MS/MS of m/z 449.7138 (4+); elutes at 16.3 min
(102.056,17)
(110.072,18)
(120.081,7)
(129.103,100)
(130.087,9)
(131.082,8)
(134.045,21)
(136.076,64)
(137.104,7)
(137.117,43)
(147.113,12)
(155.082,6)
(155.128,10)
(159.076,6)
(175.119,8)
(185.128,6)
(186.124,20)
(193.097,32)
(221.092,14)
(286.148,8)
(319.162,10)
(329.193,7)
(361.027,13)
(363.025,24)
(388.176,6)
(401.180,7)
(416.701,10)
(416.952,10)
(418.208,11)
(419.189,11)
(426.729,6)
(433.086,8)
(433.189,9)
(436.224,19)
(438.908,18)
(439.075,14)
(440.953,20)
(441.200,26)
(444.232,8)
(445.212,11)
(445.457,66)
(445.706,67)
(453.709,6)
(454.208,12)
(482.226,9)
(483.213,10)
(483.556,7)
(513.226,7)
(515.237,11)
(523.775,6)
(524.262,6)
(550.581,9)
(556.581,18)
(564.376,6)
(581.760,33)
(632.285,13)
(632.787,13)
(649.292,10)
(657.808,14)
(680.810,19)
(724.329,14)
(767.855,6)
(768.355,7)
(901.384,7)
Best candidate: KGYSPTHREEEYGKN(+0.98)
P(correct): 99%
Also possible: none found
Mods: deamidation on N15
Monoisotopic mass: 1794.8173 Da
Intensity explained: 55%
Protein match: Filaggrin (FLG, P20930)
Precursor neutral mass: 1794.826 Da
Stretches of unproven order: R8-E11
Peak annotations:
(102.056,17) "imm. E"
(110.072,18) "imm. H"
(120.081,7) "unassigned"
(129.103,100) "unassigned"
(130.087,9) "unassigned"
(131.082,8) "unassigned"
(134.045,21) "y1"
(136.076,64) "imm. Y"
(137.104,7) "unassigned"
(137.117,43) "unassigned"
(147.113,12) "unassigned"
(155.082,6) "unassigned"
(155.128,10) "unassigned"
(159.076,6) "unassigned"
(175.119,8) "unassigned"
(185.128,6) "unassigned"
(186.124,20) "b2"
(193.097,32) "GY-CO internal"
(221.092,14) "GY internal"
(286.148,8) "unassigned"
(319.162,10) "y3"
(329.193,7) "unassigned"
(361.027,13) "unassigned"
(363.025,24) "unassigned"
(388.176,6) "y9+++"
(401.180,7) "unassigned"
(416.701,10) "unassigned"
(416.952,10) "unassigned"
(418.208,11) "b4-H2O"
(419.189,11) "b4-NH3"
(426.729,6) "unassigned"
(433.086,8) "unassigned"
(433.189,9) "unassigned"
(436.224,19) "b4"
(438.908,18) "unassigned"
(439.075,14) "unassigned"
(440.953,20) "unassigned"
(441.200,26) "unassigned"
(444.232,8) "unassigned"
(445.212,11) "p-H2O++++"
(445.457,66) "p-NH3++++"
(445.706,67) "p-NH3++++ iso1"
(453.709,6) "unassigned"
(454.208,12) "y11+++"
(482.226,9) "y4"
(483.213,10) "unassigned"
(483.556,7) "unassigned"
(513.226,7) "y8++"
(515.237,11) "unassigned"
(523.775,6) "unassigned"
(524.262,6) "THRE internal"
(550.581,9) "unassigned"
(556.581,18) "y14+++"
(564.376,6) "unassigned"
(581.760,33) "y9++"
(632.285,13) "y10++"
(632.787,13) "y10++ iso1"
(649.292,10) "b11-NH3++"
(657.808,14) "b11++"
(680.810,19) "y11++"
(724.329,14) "y12++"
(767.855,6) "b13++"
(768.355,7) "b13++ iso1"
(901.384,7) "unassigned"

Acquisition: The sample analysed here came from Homo sapiens. Experimental condition: material: prostate tissue, FFPE radical prostatectomy; extract: whole cell protein extract, FASP digest; method: super-SILAC spike-in, SAX fractionation, Q Exactive. Peptides were fragmented with HCD.